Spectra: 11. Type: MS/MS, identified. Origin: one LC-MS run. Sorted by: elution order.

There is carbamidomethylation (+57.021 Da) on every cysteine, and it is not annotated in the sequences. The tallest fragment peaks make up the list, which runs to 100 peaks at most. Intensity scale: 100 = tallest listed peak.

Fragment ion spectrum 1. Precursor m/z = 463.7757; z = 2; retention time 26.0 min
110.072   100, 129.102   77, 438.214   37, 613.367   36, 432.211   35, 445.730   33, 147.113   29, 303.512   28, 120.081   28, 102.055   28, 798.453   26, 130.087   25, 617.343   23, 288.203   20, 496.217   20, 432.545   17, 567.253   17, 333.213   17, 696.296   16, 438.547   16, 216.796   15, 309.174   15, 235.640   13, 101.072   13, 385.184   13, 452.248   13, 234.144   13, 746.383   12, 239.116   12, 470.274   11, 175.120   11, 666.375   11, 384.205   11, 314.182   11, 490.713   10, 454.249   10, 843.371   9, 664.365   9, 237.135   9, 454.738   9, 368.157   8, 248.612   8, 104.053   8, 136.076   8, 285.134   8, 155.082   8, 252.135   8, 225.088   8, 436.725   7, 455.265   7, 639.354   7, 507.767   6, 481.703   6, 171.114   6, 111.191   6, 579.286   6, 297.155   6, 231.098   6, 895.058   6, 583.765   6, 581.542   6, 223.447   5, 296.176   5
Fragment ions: {"175.120": "y1 +R", "288.203": "y2 +L", "613.367": "y5 +PVE", "798.453": "y7 +GQ", "314.182": "b3 +KGQ", "639.354": "b6 +PVE", "296.176": "b3-H2O", "297.155": "b3-NH3", "455.265": "precursor-NH3²⁺", "101.072": "imm Q", "102.055": "imm E"}
Possible peptides:
- KGQPVELR | 0.90
Share of listed intensity explained: 17%; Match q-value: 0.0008

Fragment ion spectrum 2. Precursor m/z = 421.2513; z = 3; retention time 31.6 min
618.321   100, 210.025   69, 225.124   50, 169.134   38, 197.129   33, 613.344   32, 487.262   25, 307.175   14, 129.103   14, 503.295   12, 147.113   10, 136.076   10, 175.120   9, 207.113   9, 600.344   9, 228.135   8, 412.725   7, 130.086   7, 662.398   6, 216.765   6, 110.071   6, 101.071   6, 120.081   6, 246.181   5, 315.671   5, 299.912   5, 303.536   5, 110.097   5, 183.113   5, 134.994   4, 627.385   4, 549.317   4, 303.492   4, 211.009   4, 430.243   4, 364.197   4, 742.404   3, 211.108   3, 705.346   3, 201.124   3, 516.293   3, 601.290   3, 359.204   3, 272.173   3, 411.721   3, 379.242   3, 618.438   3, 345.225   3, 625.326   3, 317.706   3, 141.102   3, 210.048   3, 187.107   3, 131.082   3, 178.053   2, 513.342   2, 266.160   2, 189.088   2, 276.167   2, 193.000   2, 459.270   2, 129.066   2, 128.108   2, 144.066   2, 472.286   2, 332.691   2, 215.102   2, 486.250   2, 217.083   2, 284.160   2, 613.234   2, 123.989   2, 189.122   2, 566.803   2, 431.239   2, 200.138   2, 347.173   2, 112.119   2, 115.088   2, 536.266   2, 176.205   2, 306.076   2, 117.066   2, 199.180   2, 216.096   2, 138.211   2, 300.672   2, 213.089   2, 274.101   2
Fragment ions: {"175.120": "y1 +R", "272.173": "y2 +P", "359.204": "y3 +S", "430.243": "y4 +A", "487.262": "y5 +G", "600.344": "y6 +L", "300.672": "y6²⁺", "266.160": "b2 +KH", "549.317": "b5 +PSV", "662.398": "b6 +L", "207.113": "y4-NH3²⁺", "379.242": "b7-H2O²⁺", "110.071": "imm H"}
Possible peptides:
- KHPSVLLGASPR | 0.90
Share of listed intensity explained: 13%; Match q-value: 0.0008

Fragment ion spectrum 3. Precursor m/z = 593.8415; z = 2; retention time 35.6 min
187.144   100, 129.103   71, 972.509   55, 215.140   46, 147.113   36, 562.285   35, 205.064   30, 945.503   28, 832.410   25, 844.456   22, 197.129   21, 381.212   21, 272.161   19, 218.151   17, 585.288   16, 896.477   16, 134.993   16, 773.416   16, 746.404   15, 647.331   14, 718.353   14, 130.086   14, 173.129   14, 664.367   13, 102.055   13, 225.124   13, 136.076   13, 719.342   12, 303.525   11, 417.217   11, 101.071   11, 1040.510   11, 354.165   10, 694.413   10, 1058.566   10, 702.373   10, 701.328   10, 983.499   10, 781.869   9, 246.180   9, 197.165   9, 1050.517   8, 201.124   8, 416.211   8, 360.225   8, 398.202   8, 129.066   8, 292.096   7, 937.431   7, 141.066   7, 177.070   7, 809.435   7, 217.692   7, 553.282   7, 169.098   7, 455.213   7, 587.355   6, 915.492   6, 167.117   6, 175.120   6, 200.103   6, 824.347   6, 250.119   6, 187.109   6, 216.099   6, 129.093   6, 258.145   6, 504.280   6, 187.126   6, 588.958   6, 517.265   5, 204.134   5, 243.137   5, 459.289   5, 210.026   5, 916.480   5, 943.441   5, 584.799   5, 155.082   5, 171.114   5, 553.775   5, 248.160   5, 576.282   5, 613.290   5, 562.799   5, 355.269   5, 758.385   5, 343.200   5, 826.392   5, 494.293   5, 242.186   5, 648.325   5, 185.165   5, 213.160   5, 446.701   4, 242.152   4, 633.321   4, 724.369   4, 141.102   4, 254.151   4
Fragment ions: {"175.120": "y1 +R", "647.331": "y6", "718.353": "y7 +A", "832.410": "y8 +N", "945.503": "y9 +I", "1058.566": "y10 +L", "242.186": "b2 +KL", "355.269": "b3 +I", "701.328": "y7-NH3"}
Possible peptides:
- KLINAGMNVAR | 0.90
Share of listed intensity explained: 10%; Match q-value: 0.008

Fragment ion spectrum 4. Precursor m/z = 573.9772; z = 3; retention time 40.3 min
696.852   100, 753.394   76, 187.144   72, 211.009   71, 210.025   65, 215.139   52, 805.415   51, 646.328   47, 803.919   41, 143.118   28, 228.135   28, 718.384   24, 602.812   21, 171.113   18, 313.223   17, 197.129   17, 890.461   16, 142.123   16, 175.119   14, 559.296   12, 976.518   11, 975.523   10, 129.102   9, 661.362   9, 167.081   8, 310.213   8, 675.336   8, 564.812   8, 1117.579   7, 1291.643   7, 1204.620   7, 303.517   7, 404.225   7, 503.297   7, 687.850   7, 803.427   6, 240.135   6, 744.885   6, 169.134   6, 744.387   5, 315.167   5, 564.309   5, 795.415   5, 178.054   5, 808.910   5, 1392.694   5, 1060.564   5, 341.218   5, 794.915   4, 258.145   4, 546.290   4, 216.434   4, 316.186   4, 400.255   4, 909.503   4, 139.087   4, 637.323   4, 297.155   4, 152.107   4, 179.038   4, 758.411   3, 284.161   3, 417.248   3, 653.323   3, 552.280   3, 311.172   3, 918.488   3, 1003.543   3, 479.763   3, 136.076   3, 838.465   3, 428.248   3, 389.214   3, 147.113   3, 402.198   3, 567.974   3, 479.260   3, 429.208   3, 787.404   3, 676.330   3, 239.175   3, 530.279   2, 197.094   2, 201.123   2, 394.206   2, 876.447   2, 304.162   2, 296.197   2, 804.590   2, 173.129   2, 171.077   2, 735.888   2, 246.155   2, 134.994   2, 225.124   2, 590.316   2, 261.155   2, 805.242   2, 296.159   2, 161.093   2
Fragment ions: {"175.119": "y1 +R", "304.162": "y2 +E", "417.248": "y3 +I", "546.290": "y4 +E", "675.336": "y5 +E", "803.427": "y6 +K", "890.461": "y7 +S", "1003.543": "y8 +L", "1060.564": "y9 +G", "1117.579": "y10 +G", "559.296": "y10²⁺", "1204.620": "y11 +S", "602.812": "y11²⁺", "1291.643": "y12 +S", "646.328": "y12²⁺", "1392.694": "y13 +T", "696.852": "y13²⁺", "753.394": "y14²⁺ +I", "803.919": "y15²⁺ +T", "215.139": "b2 +IT", "637.323": "y12-H2O²⁺", "687.850": "y13-H2O²⁺", "744.387": "y14-H2O²⁺", "744.885": "y14-NH3²⁺", "794.915": "y15-H2O²⁺", "197.129": "b2-H2O", "310.213": "b3-H2O", "187.144": "a2", "567.974": "precursor-H2O³⁺", "143.118": "GL-CO internal", "171.113": "GL internal", "173.129": "LS-CO internal", "201.123": "LS internal", "228.135": "GGL internal", "240.135": "KE-H2O internal", "258.145": "KE internal", "315.167": "SGGL internal", "316.186": "TIT internal", "795.415": "y15-H2O²⁺ M+1"}
Possible peptides:
- ITITSSGGLSKEEIER | 0.99
Share of listed intensity explained: 59%; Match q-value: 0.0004

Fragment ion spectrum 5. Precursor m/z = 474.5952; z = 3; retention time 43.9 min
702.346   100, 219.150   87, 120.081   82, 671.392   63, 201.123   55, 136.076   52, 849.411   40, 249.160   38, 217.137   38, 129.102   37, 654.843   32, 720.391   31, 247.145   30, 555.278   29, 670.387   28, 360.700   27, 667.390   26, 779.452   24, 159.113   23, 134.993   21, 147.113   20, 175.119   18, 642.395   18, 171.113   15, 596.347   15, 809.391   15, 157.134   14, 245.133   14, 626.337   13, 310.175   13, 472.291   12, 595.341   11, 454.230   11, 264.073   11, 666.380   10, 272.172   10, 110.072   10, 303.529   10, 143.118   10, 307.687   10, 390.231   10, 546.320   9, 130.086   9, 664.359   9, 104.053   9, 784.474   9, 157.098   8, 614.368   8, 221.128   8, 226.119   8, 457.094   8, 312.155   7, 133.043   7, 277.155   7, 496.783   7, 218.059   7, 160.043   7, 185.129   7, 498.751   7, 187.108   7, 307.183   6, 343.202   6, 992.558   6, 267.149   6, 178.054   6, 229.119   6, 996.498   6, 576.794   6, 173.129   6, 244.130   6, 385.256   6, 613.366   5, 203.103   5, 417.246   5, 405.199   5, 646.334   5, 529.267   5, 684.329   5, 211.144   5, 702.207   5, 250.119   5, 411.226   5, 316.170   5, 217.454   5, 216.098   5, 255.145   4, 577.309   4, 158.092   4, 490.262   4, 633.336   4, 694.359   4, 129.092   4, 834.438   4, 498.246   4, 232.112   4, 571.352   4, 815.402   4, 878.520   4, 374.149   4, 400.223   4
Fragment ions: {"175.119": "y1 +R", "272.172": "y2 +P", "385.256": "y3 +L", "642.395": "y6 +GSL", "779.452": "y7 +H", "390.231": "y7²⁺", "878.520": "y8 +V", "992.558": "y9 +N", "496.783": "y9²⁺", "546.320": "y10²⁺ +V", "626.337": "y11²⁺ +C", "654.843": "y12²⁺ +G", "171.113": "b2 +LG", "158.092": "y1-NH3", "255.145": "y2-NH3", "646.334": "y12-NH3²⁺", "143.118": "a2", "110.072": "imm H", "133.043": "imm C(cam)"}
Possible peptides:
- LGCVNVHGSLLPR | 0.90
Share of listed intensity explained: 14%; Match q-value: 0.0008

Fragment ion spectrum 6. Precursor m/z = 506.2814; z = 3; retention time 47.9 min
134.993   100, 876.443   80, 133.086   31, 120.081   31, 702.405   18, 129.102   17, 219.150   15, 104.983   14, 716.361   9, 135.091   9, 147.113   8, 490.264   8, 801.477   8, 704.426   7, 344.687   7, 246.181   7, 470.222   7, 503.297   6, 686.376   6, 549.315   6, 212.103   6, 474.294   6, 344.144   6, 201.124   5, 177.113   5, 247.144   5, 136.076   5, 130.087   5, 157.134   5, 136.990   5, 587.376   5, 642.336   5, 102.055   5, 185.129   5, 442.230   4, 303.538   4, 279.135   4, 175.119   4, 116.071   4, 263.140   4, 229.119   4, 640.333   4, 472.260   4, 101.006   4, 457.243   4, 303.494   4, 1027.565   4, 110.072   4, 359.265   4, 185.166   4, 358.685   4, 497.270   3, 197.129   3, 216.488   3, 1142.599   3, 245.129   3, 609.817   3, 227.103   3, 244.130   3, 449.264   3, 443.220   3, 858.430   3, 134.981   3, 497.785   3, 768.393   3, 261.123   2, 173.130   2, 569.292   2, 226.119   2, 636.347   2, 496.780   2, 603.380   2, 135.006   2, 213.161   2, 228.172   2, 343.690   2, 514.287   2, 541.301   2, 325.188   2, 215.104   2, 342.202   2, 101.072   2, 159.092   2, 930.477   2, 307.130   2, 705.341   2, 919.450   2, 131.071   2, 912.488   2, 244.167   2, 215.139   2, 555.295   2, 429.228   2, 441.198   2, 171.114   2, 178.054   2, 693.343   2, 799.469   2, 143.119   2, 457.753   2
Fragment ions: {"147.113": "y1 +K", "246.181": "y2 +V", "359.265": "y3 +I", "474.294": "y4 +D", "587.376": "y5 +I", "702.405": "y6 +D", "801.477": "y7 +V", "1027.565": "y9 +PE", "514.287": "y9²⁺", "1142.599": "y10 +D", "247.144": "b2 +FV", "490.264": "b4 +KD", "716.361": "b6 +PE", "358.685": "b6²⁺", "129.102": "y1-H2O", "130.087": "y1-NH3", "228.172": "y2-H2O", "457.243": "y8-NH3²⁺", "472.260": "b4-H2O", "219.150": "a2", "342.202": "IDI internal", "344.144": "EVD internal", "441.198": "DPEV internal", "470.222": "KDPE internal", "102.055": "imm E", "120.081": "imm F"}
Possible peptides:
- FVKDPEVDIDIVK | 0.99
Share of listed intensity explained: 29%; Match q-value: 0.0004

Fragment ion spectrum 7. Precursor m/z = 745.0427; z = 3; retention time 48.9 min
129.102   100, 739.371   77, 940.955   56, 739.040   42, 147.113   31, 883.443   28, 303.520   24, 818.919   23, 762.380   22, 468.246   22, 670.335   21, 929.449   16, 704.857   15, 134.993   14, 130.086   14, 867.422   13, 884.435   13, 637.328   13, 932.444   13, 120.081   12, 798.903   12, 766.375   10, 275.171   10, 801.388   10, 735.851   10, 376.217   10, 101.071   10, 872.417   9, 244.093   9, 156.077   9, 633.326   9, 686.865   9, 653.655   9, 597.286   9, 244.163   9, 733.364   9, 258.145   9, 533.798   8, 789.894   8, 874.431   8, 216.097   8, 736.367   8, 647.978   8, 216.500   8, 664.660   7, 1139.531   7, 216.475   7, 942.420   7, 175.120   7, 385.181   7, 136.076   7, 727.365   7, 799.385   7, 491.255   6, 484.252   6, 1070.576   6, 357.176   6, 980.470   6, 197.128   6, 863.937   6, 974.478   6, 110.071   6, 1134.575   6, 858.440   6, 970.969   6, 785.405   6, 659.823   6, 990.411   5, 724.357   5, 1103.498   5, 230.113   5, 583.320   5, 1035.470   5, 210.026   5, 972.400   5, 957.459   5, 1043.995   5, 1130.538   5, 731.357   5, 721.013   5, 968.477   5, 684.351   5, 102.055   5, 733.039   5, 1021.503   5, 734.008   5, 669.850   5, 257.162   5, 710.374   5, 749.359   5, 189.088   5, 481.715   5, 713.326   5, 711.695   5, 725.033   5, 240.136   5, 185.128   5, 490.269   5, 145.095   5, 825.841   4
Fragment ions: {"147.113": "y1 +K", "275.171": "y2 +Q", "376.217": "y3 +T", "490.269": "y4 +N", "637.328": "y5 +F", "766.375": "y6 +E", "867.422": "y7 +T", "968.477": "y8 +T", "1139.531": "y10 +GN", "704.857": "y12²⁺ +RI", "762.380": "y13²⁺ +D", "818.919": "y14²⁺ +I", "883.443": "y15²⁺ +E", "940.955": "y16²⁺ +D", "670.335": "y17³⁺ +K", "468.246": "b4", "597.286": "b5 +E", "710.374": "b6 +I", "491.255": "b8²⁺ +DR", "633.326": "b11²⁺ +IGN", "798.903": "b14²⁺ +TTE", "872.417": "b15²⁺ +F", "929.449": "b16²⁺ +N", "1043.995": "b18²⁺ +TQ", "129.102": "y1-H2O", "130.086": "y1-NH3", "257.162": "y2-H2O", "258.145": "y2-NH3", "749.359": "y6-NH3", "874.431": "y15-H2O²⁺", "932.444": "y16-NH3²⁺", "1134.575": "b10-NH3", "789.894": "b14-H2O²⁺", "970.969": "b17-H2O²⁺", "197.128": "a2", "739.040": "precursor-H2O³⁺", "739.371": "precursor-NH3³⁺", "216.097": "NT internal", "230.113": "TQ internal", "101.071": "imm Q", "102.055": "imm E", "120.081": "imm F"}
Possible peptides:
- [-17.0265]-QLKDEIDRIGNTTEFNTQK | 0.99
Share of listed intensity explained: 64%; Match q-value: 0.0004

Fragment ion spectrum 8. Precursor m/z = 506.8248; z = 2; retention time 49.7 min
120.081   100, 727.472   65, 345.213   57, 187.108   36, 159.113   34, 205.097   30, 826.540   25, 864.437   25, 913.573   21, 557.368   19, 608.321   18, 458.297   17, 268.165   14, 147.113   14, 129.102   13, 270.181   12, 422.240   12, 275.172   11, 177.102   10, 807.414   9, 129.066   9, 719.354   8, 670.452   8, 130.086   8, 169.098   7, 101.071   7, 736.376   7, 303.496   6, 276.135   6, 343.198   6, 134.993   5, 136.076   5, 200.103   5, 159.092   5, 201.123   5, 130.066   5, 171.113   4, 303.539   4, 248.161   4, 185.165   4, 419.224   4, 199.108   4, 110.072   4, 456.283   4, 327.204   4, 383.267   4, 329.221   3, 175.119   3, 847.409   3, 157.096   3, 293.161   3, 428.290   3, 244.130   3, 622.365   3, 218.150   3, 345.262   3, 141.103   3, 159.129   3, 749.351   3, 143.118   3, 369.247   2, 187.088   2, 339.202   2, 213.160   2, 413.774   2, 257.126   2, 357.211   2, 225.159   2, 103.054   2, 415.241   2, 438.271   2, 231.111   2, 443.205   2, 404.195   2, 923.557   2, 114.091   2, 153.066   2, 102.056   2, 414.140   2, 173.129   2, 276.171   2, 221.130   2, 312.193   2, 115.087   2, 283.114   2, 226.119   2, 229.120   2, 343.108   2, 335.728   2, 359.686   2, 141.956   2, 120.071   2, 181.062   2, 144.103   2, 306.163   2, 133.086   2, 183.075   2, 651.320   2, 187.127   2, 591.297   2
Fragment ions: {"147.113": "y1 +K", "248.161": "y2 +T", "345.213": "y3 +P", "458.297": "y4 +L", "557.368": "y5 +V", "670.452": "y6 +I", "335.728": "y6²⁺", "727.472": "y7 +G", "826.540": "y8 +V", "413.774": "y8²⁺", "913.573": "y9 +S", "187.108": "b2 +VS", "343.198": "b4 +VG", "456.283": "b5 +I", "129.102": "y1-H2O", "130.086": "y1-NH3", "327.204": "y3-H2O", "270.181": "y5-H2O²⁺", "169.098": "b2-H2O", "268.165": "b3-H2O", "438.271": "b5-H2O", "159.113": "a2", "428.290": "a5", "143.118": "GI-CO internal", "157.096": "VG internal", "171.113": "GI internal", "185.165": "IV-CO internal", "199.108": "PT internal", "213.160": "IV internal", "226.119": "SVG-H2O internal", "244.130": "SVG internal", "312.193": "LPT internal", "357.211": "SVGI internal", "369.247": "VGIV internal", "383.267": "GIVL internal"}
Possible peptides:
- VSVGIVLPTK | 0.99
Share of listed intensity explained: 52%; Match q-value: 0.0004
Looks chimeric with: FGAQWFGAK [z=2] - b2 205.097, y2 218.150, y3 275.172, b3 276.135, b4 404.195, y4 422.240, y5 608.321, y6 736.376, y7 807.414, y8 864.437

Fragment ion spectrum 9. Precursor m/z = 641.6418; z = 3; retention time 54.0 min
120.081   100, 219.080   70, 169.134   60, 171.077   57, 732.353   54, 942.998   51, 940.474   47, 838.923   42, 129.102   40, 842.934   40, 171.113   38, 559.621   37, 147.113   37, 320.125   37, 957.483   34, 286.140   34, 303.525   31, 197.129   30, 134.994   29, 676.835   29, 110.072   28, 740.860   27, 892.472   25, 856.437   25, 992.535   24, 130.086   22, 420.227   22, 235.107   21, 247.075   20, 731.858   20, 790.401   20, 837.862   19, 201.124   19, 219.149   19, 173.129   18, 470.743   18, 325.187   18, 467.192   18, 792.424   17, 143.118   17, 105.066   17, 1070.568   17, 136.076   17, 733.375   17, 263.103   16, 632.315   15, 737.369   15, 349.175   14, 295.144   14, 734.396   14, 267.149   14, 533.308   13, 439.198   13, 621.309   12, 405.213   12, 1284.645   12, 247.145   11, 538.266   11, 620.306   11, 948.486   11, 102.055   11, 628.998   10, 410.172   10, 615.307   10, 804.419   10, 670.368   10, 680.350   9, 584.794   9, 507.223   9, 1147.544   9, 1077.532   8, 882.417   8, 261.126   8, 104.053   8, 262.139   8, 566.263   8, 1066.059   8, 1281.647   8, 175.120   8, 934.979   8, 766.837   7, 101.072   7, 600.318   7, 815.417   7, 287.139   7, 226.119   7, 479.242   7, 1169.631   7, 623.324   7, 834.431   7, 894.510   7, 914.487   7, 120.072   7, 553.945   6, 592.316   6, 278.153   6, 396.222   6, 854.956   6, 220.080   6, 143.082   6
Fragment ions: {"147.113": "y1 +K", "262.139": "y2 +D", "267.149": "y5²⁺ +ISA", "680.350": "y6 +F", "940.474": "y8 +PY", "470.743": "y8²⁺", "1077.532": "y9 +H", "1281.647": "y11 +GF", "676.835": "y12²⁺ +A", "740.860": "y13²⁺ +Q", "790.401": "y14²⁺ +V", "838.923": "y15²⁺ +P", "559.621": "y15³⁺", "247.075": "b2 +DM", "129.102": "y1-H2O", "130.086": "y1-NH3", "632.315": "y11-H2O²⁺", "731.858": "y13-H2O²⁺", "732.353": "y13-NH3²⁺", "219.080": "a2", "325.187": "PVQ internal", "396.222": "PVQA internal", "101.072": "imm Q", "104.053": "imm M", "110.072": "imm H", "120.081": "imm F", "136.076": "imm Y"}
Possible peptides:
- DMPVQAGFHPYFISADK | 0.99
Share of listed intensity explained: 38%; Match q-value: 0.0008

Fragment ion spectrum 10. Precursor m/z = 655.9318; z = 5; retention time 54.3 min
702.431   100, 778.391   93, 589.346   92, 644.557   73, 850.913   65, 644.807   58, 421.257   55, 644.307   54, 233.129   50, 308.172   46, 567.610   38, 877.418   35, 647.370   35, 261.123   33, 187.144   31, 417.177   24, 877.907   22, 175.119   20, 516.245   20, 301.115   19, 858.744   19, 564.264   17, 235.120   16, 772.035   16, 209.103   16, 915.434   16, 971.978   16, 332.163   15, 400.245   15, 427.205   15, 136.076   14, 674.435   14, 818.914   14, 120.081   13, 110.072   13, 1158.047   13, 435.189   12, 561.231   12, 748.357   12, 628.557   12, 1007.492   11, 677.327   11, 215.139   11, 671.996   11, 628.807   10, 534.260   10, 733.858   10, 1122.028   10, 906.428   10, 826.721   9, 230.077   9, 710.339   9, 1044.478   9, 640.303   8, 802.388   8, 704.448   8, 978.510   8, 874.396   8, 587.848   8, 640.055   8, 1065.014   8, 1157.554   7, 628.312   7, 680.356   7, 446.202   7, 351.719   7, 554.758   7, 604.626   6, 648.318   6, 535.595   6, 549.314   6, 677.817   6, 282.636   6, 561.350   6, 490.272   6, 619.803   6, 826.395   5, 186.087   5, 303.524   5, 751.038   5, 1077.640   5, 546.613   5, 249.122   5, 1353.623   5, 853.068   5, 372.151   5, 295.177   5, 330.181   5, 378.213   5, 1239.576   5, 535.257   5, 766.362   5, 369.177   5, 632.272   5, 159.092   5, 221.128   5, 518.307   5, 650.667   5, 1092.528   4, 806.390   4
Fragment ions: {"175.119": "y1 +R", "427.205": "y3 +HD", "564.264": "y4 +H", "282.636": "y4²⁺", "806.390": "y6 +EI", "1157.554": "y20²⁺", "772.035": "y20³⁺", "826.395": "y21³⁺ +Y", "858.744": "y22³⁺ +P", "209.103": "b2 +AH", "308.172": "b3 +V", "421.257": "b4 +L", "518.307": "b5 +P", "589.346": "b6 +A", "295.177": "b6²⁺", "702.431": "b7 +L", "351.719": "b7²⁺", "400.245": "b8²⁺ +P", "561.350": "a6", "674.435": "a7", "301.115": "NDA internal", "110.072": "imm H", "136.076": "imm Y", "1158.047": "y20²⁺ M+1"}
Possible peptides:
- AHVLPALPYSNDALEPHIDALTMEIHHDR | 0.90
Share of listed intensity explained: 32%; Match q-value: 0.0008

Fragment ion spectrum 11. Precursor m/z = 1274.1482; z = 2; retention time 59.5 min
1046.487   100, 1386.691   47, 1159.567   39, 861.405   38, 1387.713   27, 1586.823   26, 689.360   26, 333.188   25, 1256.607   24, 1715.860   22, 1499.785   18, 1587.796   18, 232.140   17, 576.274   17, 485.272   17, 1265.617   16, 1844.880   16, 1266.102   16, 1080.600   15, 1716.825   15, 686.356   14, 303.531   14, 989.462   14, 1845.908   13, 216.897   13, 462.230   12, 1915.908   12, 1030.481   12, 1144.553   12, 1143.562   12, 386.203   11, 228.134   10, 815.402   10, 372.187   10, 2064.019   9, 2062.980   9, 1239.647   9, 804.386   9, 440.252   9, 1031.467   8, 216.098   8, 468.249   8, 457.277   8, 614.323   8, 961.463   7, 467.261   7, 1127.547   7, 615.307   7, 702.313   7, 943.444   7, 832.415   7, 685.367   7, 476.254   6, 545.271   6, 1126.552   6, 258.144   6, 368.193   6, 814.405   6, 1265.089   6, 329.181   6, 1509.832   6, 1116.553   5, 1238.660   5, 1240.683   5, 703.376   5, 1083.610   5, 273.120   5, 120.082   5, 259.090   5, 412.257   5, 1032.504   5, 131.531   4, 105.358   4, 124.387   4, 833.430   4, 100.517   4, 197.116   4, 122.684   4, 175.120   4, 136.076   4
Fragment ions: {"175.120": "y1 +R", "232.140": "y2 +G", "333.188": "y3 +T", "462.230": "y4 +E", "576.274": "y5 +N", "689.360": "y6 +L", "804.386": "y7 +D", "861.405": "y8 +G", "989.462": "y9 +Q", "1046.487": "y10 +G", "1159.567": "y11 +L", "1386.691": "y13 +IN", "1499.785": "y14 +L", "1586.823": "y15 +S", "1715.860": "y16 +E", "1844.880": "y17 +E", "1915.908": "y18 +A", "2062.980": "y19 +F", "228.134": "b2 +LN", "329.181": "b3 +T", "386.203": "b4 +G", "485.272": "b5 +V", "703.376": "b7 +FA", "832.415": "b8 +E", "961.463": "b9 +E", "368.193": "b4-H2O", "467.261": "b5-H2O", "468.249": "b5-NH3", "614.323": "b6-H2O", "615.307": "b6-NH3", "685.367": "b7-H2O", "686.356": "b7-NH3", "814.405": "b8-H2O", "815.402": "b8-NH3", "943.444": "b9-H2O", "1030.481": "b10-H2O", "1031.467": "b10-NH3", "1143.562": "b11-H2O", "1144.553": "b11-NH3", "457.277": "a5", "1265.617": "precursor-NH3²⁺", "216.098": "NT internal", "258.144": "TGV internal", "259.090": "EE internal", "273.120": "NTG internal", "372.187": "NTGV internal", "120.082": "imm F"}
Possible peptides:
- LNTGVFAEESLINLGQGDLNETGR | 0.90
Share of listed intensity explained: 71%; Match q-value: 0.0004

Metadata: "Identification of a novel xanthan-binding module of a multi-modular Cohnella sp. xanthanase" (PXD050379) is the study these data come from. The analysed material came from Cohnella sp. Recorded for this sample: strain: 56 VKM B-36720; genome: JAZDQE000000000; material: culture supernatant (secretome); extract: in-gel tryptic digest. Proteolysis: trypsin. Acquisition: HCD on Q Exactive HF.